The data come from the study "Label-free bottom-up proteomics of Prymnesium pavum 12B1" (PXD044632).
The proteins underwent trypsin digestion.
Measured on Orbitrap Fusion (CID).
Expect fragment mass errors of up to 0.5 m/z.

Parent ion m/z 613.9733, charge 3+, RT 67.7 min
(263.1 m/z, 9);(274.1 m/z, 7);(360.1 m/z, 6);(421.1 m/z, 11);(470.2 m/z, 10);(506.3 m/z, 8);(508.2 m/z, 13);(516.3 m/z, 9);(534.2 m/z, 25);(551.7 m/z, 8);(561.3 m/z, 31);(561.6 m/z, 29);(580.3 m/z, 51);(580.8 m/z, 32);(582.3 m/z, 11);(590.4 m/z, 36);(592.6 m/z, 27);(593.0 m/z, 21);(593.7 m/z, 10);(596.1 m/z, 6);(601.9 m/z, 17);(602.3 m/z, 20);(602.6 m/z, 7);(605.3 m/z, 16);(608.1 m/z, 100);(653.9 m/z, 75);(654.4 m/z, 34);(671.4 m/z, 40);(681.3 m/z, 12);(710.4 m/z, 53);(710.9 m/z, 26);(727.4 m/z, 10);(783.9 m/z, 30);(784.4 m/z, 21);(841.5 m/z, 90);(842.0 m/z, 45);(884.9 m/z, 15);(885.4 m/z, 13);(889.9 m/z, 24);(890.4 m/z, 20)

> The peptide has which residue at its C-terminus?
Lysine [K].

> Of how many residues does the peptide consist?
Number of residues: 17.

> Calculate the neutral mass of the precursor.
Multiplying (m/z − 1.00728) by 3 gives a neutral mass of 1838.898 Da.

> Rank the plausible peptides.
ASDM[Oxidation]LFGSSEKPSVQLK [secure]

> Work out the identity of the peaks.
ion	m/z
b3	274.1
b4	421.1
y4-NH3	470.2
a5	506.3
y9++	508.2
b5-H2O	516.3
b5	534.2
y10++	551.7
y15+++	561.3
y11++	580.3
y16+++	590.4
precursor-H2O+++	608.1
y12++	653.9
y6	671.4
b6	681.3
y13++	710.4
y14++	783.9
y15++	841.5
y16++	884.9

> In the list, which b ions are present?
b3, b4, b5 and b6.

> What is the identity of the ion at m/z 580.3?
The ion y11++ accounts for m/z 580.3: the last 11 residues (GSSEKPSVQLK), charge 2+.